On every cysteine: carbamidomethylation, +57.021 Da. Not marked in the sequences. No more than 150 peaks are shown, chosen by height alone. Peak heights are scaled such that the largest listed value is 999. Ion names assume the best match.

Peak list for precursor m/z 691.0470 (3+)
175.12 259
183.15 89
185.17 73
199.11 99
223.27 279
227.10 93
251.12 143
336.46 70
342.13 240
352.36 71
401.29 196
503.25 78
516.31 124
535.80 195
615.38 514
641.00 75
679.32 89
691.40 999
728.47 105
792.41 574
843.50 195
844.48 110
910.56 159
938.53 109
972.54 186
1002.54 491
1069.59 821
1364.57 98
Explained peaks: 175.12 y1, 199.11 internal EP-CO, 227.10 internal EP, 342.13 internal PED, 401.29 y3, 516.31 y4, 615.38 y5, 728.47 y6, 792.41 b6, 843.50 y7, 972.54 y8, 1002.54 b8, 1069.59 y9
Top hit: IFM(+15.99)RVEPLPEDIVDLIR - 99%
Modified residues: oxidation on M3
Molecular formula: C94H155N23O27S
Matched intensity: 60%
Bond coverage: 9 of 16
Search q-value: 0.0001
Source protein: Elongation factor 2 (fusA, A0A060HQK7)
Species: Nitrososphaera viennensis
Neutral mass: 2070.119 Da

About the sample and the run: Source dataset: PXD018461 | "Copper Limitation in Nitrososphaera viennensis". The sample derives from Nitrososphaera viennensis EN76. Experimental condition: strain: EN76; material: cells; treatment: copper limitation (TETA chelator); time: 13 days; extract: TRIzol protein extract. Peptides were generated by digestion with trypsin. The instrument in this experiment was Q Exactive Plus. Peaks come from MaxQuant's processed lists, in which most multiply charged fragments are given as 1+.